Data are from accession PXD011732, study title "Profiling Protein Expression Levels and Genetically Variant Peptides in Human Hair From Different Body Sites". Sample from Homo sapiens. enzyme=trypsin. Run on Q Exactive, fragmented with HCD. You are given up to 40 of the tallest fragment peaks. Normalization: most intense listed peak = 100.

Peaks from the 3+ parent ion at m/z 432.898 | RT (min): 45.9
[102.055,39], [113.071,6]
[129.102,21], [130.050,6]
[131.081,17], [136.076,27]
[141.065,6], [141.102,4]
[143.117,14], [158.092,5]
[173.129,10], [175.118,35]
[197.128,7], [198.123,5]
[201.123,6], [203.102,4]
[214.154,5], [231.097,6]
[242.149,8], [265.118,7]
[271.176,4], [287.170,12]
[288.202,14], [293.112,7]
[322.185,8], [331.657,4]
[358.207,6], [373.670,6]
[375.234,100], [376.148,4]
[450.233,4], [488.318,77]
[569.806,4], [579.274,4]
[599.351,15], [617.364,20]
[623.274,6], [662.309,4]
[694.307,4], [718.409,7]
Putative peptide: (cam)-TKYETELSLR, 90%
Molecular formula: C56H93N15O20; Monoisotopic mass: 1295.6721 Da; Share of listed intensity explained: 80%; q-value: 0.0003; Precursor neutral mass: 1295.672 Da
Annotated peaks:
y3	375.234
y4	488.318
Imm-E	102.055
y1	175.118
Imm-Y	136.076
y5	617.364
a1	131.081
y5-H2O	599.351
y2	288.202
b2	287.170
internal LS-CO	173.129
y6	718.409
internal YE	293.112
internal YE-CO	265.118
internal ET	231.097
internal LS	201.123
y3-NH3	358.207
y1-NH3	158.092
b3	450.233
y2-NH3	271.176
internal ET-CO	203.102
b4	579.274
y9++	569.806
b5-H2O	662.309
b5-H2O++	331.657